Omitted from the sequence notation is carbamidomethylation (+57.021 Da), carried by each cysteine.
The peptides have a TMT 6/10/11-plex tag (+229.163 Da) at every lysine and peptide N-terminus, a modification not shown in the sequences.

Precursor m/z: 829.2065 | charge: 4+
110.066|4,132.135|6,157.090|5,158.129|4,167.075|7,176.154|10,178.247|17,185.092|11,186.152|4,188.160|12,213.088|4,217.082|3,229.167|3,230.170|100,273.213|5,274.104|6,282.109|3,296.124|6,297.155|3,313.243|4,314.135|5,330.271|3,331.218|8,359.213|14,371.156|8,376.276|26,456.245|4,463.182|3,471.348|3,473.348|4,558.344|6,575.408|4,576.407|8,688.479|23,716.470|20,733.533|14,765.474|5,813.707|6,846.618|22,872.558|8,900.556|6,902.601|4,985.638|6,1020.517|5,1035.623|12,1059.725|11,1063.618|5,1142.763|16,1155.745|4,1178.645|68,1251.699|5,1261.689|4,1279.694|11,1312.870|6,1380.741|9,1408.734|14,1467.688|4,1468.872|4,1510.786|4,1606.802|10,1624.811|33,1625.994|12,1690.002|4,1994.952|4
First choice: EKPSYDTETDPSEGLM(ox)NVLKK
Estimated confidence: confident, 99%
Other candidates: none found
PTMs: oxidation on M16
Molecular formula: C134[13C]16H245N29[15N]4O47S
Explained intensity: 77%
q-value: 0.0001
Taxon: Homo sapiens
Neutral mass: 3312.797 Da
Stretches of unproven order: P3-S4, T9-D10, P11-G14, L15-M16
Fragment annotation:
* 185.09 = int PS
* 213.09 = int DP
* 217.08 = int DT
* 230.17 = cleaved tag
* 274.10 = int SEG
* 296.12 = int TDP-H2O
* 314.14 = int TDP
* 331.22 = a1
* 359.21 = b1
* 371.16 = int PSEG
* 376.28 = y1
* 463.18 = int PSYD
* 471.35 = int LK
* 473.35 = y4^2+
* 688.48 = a2
* 716.47 = b2
* 733.53 = y2
* 846.62 = y3
* 872.56 = a4
* 900.56 = b4
* 1035.62 = a5
* 1059.73 = y5
* 1063.62 = b5
* 1142.76 = y6-CH4SO
* 1178.65 = b6
* 1251.70 = a7
* 1261.69 = b7-H2O
* 1279.69 = b7
* 1312.87 = y8-CH4SO
* 1380.74 = a8
* 1408.73 = b8
* 1606.80 = b10-H2O
* 1624.81 = b10
* 1625.99 = y11-CH4SO
* 1690.00 = y11
* 1994.95 = b14

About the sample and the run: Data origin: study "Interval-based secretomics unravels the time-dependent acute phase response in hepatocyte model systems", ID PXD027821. Organism of origin: Homo sapiens. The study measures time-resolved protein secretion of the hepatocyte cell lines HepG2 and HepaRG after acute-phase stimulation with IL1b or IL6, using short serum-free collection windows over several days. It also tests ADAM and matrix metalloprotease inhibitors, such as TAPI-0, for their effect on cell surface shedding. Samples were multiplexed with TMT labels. Experimental condition: material: secretome (cell culture supernatant). The proteins underwent trypsin digestion. Instrument for these spectra: Q Exactive.